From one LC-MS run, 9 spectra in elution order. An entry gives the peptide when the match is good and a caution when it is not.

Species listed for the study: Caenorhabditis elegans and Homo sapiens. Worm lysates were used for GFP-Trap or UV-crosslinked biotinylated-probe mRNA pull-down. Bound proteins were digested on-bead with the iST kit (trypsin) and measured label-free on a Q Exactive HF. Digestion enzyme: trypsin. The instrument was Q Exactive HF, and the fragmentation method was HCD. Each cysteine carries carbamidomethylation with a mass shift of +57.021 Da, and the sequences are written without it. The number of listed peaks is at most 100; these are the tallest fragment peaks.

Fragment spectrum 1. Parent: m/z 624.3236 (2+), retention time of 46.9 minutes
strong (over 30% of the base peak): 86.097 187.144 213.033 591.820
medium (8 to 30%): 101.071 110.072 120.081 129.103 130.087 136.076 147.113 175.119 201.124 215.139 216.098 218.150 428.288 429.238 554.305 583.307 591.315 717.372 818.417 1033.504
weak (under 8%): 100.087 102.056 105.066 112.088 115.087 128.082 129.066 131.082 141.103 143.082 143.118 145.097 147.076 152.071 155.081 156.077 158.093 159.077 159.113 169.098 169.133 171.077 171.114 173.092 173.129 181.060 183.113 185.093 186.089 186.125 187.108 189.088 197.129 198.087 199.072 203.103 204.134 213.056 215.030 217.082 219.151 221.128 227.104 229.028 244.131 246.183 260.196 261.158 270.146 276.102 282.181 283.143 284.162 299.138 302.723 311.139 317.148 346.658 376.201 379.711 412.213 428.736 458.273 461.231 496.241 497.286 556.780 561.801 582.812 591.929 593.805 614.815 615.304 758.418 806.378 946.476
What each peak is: y1 +Q (147.076) | y2 +P (244.131) | y4 +PR (497.286) | y5 +G (554.305) | y6 +Y (717.372) | y7 +T (818.417) | y8 +Q (946.476) | y9 +S (1033.504) | b2 +TL (215.139) | y1-H2O (129.066) | y2-NH3 (227.104) | b2-H2O (197.129) | b3-H2O (284.162) | b4-H2O (412.213) | a2 (187.144) | int. SQT-H2O (299.138) | int. SQT (317.148) | immonium L/I (86.097) | immonium Q (101.071) | immonium R-NH3 (112.088) | immonium Y (136.076)
Proposed peptide: TLSQTYGPRPQ (very strong, 98%)
Formula: C54H86N16O18
Order taken from the database: T1-L2, P8-R9

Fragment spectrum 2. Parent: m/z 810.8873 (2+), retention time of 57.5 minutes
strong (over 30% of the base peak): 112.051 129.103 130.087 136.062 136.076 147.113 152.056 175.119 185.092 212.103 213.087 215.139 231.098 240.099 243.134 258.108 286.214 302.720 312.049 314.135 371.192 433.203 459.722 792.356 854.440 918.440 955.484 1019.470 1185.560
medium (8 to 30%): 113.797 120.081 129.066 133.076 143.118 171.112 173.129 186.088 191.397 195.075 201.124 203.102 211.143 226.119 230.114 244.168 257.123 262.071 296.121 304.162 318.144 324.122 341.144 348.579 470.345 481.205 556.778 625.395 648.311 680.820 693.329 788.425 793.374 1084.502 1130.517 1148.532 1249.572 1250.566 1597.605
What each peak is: y1 +R (175.119) | y2 +E (304.162) | y3 +E (433.203) | y5 +M[Oxidation]L (693.329) | y7 +PQ (918.440) | y7^2+ (459.722) | y8 +T (1019.470) | y9 +E (1148.532) | y10 +T (1249.572) | b2 +IE (243.134) | b3 +Q (371.192) | y7-CH4SO (854.440) | y8-CH4SO (955.484) | y9-H2O (1130.517) | a2 (215.139) | y10 isotope (1250.566)
Proposed peptide: IEQTETPQM[Oxidation]LEER at M+1 (very strong, 98%)
Formula: C66H110N18O27S
Order taken from the database: I1-E2, P7-Q8, M9-L10

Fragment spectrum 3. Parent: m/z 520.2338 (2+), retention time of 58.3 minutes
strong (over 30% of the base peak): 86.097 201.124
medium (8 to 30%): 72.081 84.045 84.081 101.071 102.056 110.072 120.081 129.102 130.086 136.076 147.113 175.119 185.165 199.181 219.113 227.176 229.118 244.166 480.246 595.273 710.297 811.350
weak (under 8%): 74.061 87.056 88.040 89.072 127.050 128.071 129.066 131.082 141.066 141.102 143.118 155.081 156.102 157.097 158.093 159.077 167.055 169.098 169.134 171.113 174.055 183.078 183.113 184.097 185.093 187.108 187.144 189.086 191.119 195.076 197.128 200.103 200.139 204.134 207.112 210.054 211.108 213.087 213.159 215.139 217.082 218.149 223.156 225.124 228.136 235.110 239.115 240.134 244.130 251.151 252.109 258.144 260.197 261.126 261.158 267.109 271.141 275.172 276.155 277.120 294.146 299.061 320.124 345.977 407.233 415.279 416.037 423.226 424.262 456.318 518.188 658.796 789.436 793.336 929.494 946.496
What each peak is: y1 +K (147.113) | y2 +E (276.155) | y3 +F (423.226) | y4 +G (480.246) | y5 +N[Deamidated] (595.273) | y6 +D (710.297) | y7 +T (811.350) | b2 +DL (229.118) | y1-H2O (129.102) | y1-NH3 (130.086) | y2-H2O (258.144) | y7-H2O (793.336) | b2-H2O (211.108) | a1 (88.040) | a2 (201.124) | int. LT-CO (187.144) | int. TD-CO (189.086) | int. LT-H2O (197.128) | int. LT (215.139) | int. TD (217.082) | int. FE (277.120) | int. N[Deamidated]GF (320.124) | immonium T (74.061) | immonium E-H2O (84.045) | immonium K-NH3 (84.081) | immonium L/I (86.097) | immonium E (102.056) | immonium F (120.081)
Proposed peptide: DLTDN[Deamidated]GFEK (very strong, 99%)
Formula: C44H66N10O19
Order taken from the database: D1-L2

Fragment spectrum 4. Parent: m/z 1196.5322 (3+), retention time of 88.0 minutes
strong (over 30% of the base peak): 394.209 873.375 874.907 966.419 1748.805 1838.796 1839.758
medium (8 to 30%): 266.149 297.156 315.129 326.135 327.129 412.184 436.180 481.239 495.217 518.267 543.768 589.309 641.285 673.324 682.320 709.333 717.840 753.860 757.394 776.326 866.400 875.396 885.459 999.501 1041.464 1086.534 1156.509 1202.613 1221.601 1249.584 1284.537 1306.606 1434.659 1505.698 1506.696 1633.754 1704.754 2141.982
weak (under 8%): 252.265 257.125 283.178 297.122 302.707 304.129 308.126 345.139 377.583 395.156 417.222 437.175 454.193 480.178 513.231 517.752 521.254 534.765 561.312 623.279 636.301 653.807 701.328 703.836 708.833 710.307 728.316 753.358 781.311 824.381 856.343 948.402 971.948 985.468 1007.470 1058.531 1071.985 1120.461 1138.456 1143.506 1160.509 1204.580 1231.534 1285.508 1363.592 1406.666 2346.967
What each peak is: y3 +SGY (326.135) | y4 +Q (454.193) | y9 (966.419) | y11 +GD (1138.456) | y18 (1838.796) | b4 (518.267) | b5 +A (589.309) | b7 +PA (757.394) | b8 +Q (885.459) | b9 +N (999.501) | b10 +S (1086.534) | b10^2+ (543.768) | b11 +Y (1249.584) | b12 +G (1306.606) | b12^2+ (653.807) | b13^2+ +G (682.320) | b14 +A (1434.659) | b14^2+ (717.840) | b15 +A (1505.698) | b15^2+ (753.358) | b16 +Q (1633.754) | b17 +D (1748.805) | b17^2+ (874.907) | b19^2+ +PP (971.948) | b20^2+ +A (1007.470) | b21 +Q (2141.982) | y3-H2O (308.126) | y4-H2O (436.180) | y4-NH3 (437.175) | y7-NH3 (781.311) | y9-H2O (948.402) | y11-H2O (1120.461) | b10-H2O^2+ (534.765) | b13-H2O^2+ (673.324) | b14-H2O^2+ (708.833) | b14-NH3^2+ (709.333) | b17-NH3^2+ (866.400) | a5 (561.312) | a10 (1058.531) | a11 (1221.601) | int. GGAA (257.125) | int. PPA (266.149) | int. PAQ (297.156) | int. AQD (315.129) | int. QDT-H2O (327.129) | int. QDT (345.139) | int. PPAQ (394.209) | int. AQDP (412.184) | int. PYR (417.222) | int. PPAQS (481.239) | int. PAQDT (513.231) | int. PAQDTQ (641.285) | b15^2+ isotope (753.860) | b15 isotope (1506.696)
Proposed peptide: TPYRAPAQNSYGGAAQDPPAQSGYGDPAQDTQSGY at M+1 (very strong, 98%)
Formula: C153H220N44O57
Order taken from the database: T1-R4, P6-A7, S22-Y24, G25-D26, P27-T31, S33-Y35

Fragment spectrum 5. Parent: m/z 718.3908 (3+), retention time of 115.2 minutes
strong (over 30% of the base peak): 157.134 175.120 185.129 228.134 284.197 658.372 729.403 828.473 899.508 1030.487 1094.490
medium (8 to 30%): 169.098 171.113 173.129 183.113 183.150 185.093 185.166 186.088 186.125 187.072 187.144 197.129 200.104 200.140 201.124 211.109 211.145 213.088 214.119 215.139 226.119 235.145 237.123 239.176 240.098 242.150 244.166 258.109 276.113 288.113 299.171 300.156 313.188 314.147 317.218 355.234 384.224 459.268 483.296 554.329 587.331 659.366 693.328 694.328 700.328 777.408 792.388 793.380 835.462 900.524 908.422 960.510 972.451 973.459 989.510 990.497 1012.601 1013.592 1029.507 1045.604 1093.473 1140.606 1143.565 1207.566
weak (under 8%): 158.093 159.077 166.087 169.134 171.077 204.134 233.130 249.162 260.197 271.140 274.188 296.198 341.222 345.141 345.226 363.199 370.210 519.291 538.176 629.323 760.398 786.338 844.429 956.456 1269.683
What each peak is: y1 +R (175.120) | y2 +V (274.188) | y3 +A (345.226) | y4 +N (459.268) | y5 +Q (587.331) | y6 +A (658.372) | y7 +A (729.403) | y8 +V (828.473) | y9 +A (899.508) | y10 +L (1012.601) | y12 +EQ (1269.683) | b2 +AL (185.129) | b3 +V (284.197) | b4 +A (355.234) | b6 +GA (483.296) | b7 +A (554.329) | y1-NH3 (158.093) | a2 (157.134) | int. AGA (200.104) | int. VAG (228.134) | int. AVA (242.150) | int. AAQ (271.140) | int. VAGA (299.171) | int. QLA (313.188) | int. AQN (314.147) | int. LVAG (341.222) | int. VAAQ (370.210)
Proposed peptide: ALVAGAASNQEQLAVAAQNAVR at M+1 (very strong, 99%)
Formula: C90H154N30O31
Order taken from the database: A1-L2, G5-A6, S8-Q10, E11-Q12

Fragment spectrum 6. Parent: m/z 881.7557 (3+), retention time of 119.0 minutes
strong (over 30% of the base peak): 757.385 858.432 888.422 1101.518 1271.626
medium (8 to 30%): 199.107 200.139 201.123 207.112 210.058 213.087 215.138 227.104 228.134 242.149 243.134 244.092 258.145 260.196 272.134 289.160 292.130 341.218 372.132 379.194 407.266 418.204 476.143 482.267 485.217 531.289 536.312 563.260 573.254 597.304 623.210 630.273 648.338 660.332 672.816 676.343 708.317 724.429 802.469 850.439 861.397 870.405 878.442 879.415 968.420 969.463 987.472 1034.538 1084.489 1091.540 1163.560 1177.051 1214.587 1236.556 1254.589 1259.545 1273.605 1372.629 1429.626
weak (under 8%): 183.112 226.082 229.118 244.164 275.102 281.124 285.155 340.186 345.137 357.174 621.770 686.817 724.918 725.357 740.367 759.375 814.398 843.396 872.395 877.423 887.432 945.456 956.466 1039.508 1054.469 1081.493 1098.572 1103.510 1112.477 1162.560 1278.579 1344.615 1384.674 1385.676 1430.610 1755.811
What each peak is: y2 +NR (289.160) | y3 +E (418.204) | y4 +I (531.289) | y5 +E (660.332) | y6 +P (757.385) | y6^2+ (379.194) | y7 +T (858.432) | y8 +E (987.472) | y9 +N (1101.518) | y10 +L (1214.587) | y11 +G (1271.626) | y15 (1755.811) | b2 +YQ (292.130) | b4 +N[Deamidated]R (563.260) | b5 +I (676.343) | b7 +PD (888.422) | b9^2+ +PC (573.254) | b10 +N (1259.545) | b10^2+ (630.273) | b11 +I (1372.629) | b11^2+ (686.817) | b12 +G (1429.626) | y2-NH3 (272.134) | y6-NH3 (740.367) | y8-H2O (969.463) | y9-NH3 (1084.489) | y11-NH3 (1254.589) | b2-NH3 (275.102) | b7-H2O (870.405) | b10-NH3^2+ (621.770) | int. TP (199.107) | int. NI-CO (200.139) | int. PD (213.087) | int. EI-CO (215.138) | int. PE (227.104) | int. NI (228.134) | int. EI (243.134) | int. QN[Deamidated] (244.092) | int. NIG (285.155) | int. PEI (340.186) | int. NET (345.137) | int. LNE (357.174) | int. PCN (372.132) | int. PCNI (485.217)
Proposed peptide: YQN[Deamidated]RIPDPCNIGLNETPEIENR (strong, 90%)
Formula: C111H175N33O40S
Order taken from the database: Y1-Q2, N3-R4, P6-D7, P8-C9, N21-R22

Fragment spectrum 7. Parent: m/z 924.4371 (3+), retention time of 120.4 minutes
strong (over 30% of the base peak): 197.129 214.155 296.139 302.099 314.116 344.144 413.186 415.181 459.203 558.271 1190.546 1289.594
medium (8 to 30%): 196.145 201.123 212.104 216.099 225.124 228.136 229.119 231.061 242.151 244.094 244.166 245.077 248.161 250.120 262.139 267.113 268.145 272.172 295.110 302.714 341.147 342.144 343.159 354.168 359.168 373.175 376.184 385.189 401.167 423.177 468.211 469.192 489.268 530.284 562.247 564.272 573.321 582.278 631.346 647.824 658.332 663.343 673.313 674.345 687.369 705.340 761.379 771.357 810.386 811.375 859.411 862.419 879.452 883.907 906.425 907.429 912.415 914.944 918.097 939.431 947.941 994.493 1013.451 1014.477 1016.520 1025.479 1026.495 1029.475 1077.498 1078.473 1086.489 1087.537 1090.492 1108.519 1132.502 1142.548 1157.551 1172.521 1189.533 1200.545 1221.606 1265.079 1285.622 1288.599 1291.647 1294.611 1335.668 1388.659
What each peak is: y2 +DK (262.139) | y3 +N (376.184) | y4 +L (489.268) | y6 +AA (631.346) | y11^2+ (647.824) | y12^2+ +D (705.340) | y15^2+ +LED (883.907) | y16^2+ +Q (947.941) | y17^2+ +Y (1029.475) | y18^2+ +N (1086.489) | y20^2+ +DL (1200.545) | y21^2+ +E (1265.079) | b2 +QI (242.151) | y8-NH3 (906.425) | y16-NH3^2+ (939.431) | y18-H2O^2+ (1077.498) | b2-NH3 (225.124) | b3-NH3 (354.168) | b4-H2O (468.211) | b4-NH3 (469.192) | b5-NH3 (582.278) | b19-H2O^2+ (1132.502) | b20-NH3^2+ (1189.533) | a2 (214.155) | prec-H2O^3+ (918.097) | int. DLN (343.159) | y8-NH3 isotope (907.429)
Proposed peptide: QIEDLNYQLEDDQRSYEAALNDK at M+1 (very strong, 98%)
Formula: C117H180N32O46
Order taken from the database: Q1-I2, D4-L5, L9-D11, Q13-E17, D22-K23

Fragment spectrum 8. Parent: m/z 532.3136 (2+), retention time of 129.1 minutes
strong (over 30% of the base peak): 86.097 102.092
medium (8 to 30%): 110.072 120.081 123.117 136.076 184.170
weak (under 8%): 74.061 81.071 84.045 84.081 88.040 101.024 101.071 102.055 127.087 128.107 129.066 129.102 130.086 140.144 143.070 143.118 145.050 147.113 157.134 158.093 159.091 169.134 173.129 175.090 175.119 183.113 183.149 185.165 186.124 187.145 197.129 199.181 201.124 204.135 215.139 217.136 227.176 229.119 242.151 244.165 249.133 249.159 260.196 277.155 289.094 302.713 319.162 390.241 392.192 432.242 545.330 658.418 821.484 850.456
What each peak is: y1 +K (147.113) | y2 +G (204.135) | y3 +D (319.162) | y4 +I (432.242) | y5 +L (545.330) | y6 +L (658.418) | y7 +Y (821.484) | b2 +GA (129.066) | b3 +L (242.151) | y1-H2O (129.102) | y1-NH3 (130.086) | y2-H2O (186.124) | a2 (101.071) | int. LYL (390.241) | immonium K-NH3 (84.081) | immonium L/I (86.097) | immonium D (88.040) | immonium Y (136.076)
Proposed peptide: GALYLLIDGK at M+1 (strong, 90%)
Formula: C50H83N11O14
Order taken from the database: G1-A2

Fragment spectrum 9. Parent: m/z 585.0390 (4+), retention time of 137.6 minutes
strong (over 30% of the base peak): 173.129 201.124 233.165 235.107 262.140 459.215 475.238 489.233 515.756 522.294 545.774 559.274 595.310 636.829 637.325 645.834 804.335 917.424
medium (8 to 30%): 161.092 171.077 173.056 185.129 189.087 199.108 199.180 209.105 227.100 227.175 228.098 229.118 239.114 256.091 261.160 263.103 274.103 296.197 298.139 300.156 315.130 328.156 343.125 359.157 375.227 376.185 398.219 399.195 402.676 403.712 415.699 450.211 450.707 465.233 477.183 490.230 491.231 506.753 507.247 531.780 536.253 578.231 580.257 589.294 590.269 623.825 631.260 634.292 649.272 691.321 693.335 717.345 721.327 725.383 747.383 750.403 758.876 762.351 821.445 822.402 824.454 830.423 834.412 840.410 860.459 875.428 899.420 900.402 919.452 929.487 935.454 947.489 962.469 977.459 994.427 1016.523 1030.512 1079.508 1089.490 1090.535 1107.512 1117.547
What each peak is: y3 +TAH (328.156) | y4 +A (399.195) | y5 +H (536.253) | y8 +N[Ammonia-loss]GN (804.335) | y8^2+ (402.676) | y9 +I (917.424) | y9^2+ (459.215) | y10 +I (1030.512) | y10^2+ (515.756) | y11 +S (1117.547) | y11^2+ (559.274) | b2 +GD (173.056) | b3 +T (274.103) | b10 (994.427) | b11 +L (1107.512) | y2-H2O (209.105) | y9-H2O (899.420) | y9-NH3 (900.402) | y9-H2O^2+ (450.211) | y9-NH3^2+ (450.707) | y10-H2O^2+ (506.753) | y10-NH3^2+ (507.247) | b3-H2O (256.091) | b4-H2O (343.125) | b11-H2O (1089.490) | b15-NH3^2+ (758.876) | a11 (1079.508) | int. DAL (300.156)
Proposed peptide: GDTSGAYRDALLSIIN[Ammonia-loss]GNHATAH (very weak, 35%); GDTSGAYRDALLSIINGN[Ammonia-loss]HATAH (very weak, 35%)